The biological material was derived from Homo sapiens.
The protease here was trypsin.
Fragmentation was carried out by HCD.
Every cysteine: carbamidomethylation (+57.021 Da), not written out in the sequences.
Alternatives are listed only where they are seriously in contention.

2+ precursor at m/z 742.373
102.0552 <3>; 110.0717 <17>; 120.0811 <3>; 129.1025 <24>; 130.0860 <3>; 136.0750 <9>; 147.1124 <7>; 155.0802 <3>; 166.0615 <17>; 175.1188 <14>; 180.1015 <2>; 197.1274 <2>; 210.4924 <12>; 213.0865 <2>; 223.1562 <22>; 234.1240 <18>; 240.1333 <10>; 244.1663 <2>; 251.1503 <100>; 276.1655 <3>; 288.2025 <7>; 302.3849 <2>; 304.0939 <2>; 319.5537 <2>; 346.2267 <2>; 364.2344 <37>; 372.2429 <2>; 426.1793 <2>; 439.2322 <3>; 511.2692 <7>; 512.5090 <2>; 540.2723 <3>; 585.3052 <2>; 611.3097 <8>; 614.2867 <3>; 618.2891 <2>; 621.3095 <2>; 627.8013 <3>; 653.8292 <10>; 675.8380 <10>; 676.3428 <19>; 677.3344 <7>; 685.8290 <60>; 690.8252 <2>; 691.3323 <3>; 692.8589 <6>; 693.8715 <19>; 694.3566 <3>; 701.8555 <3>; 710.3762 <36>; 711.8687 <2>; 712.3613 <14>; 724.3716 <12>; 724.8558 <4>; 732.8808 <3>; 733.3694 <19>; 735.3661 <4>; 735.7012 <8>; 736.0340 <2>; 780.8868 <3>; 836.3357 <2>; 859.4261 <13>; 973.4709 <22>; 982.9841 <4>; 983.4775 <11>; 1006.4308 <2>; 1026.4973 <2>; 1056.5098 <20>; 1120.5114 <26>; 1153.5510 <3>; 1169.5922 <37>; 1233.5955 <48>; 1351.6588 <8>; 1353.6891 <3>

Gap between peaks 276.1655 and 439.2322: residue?
The match is tyrosine (Y): gap 163.0667, residue mass 163.0633.

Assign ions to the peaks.
251.1503 = b2, 685.8290 = y11^2, 1233.5955 = y10, 364.2344 = b3, 1169.5922 = y10-CH4SO, 710.3762 = precursor-CH4SO^2, 1120.5114 = y9, 973.4709 = y8, 223.1562 = a2, 1056.5098 = y9-CH4SO, 733.3694 = precursor-H2O^2, 110.0717 = immonium H, 175.1188 = y1, 712.3613 = y6, 859.4261 = y7, 653.8292 = y11-CH4SO^2, 136.0750 = immonium Y, 611.3097 = y5, 511.2692 = b4, 540.2723 = y4, 694.3566 = y6-H2O, 120.0811 = immonium F, 439.2322 = y3, 276.1655 = y2, 346.2267 = b3-H2O

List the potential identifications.
LHLM[Oxidation]NFTATYTR
Reliability: confident
Next best: n/a

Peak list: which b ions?
b2, b3 and b4.

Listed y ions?
y1, y2, y3, y4, y5, y6, y7, y8, y9, y10 and y11.

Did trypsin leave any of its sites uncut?
Missed sites: 0.

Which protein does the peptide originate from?
5-azacytidine-induced protein 2 (AZI2, Q9H6S1), residues 273 to 284.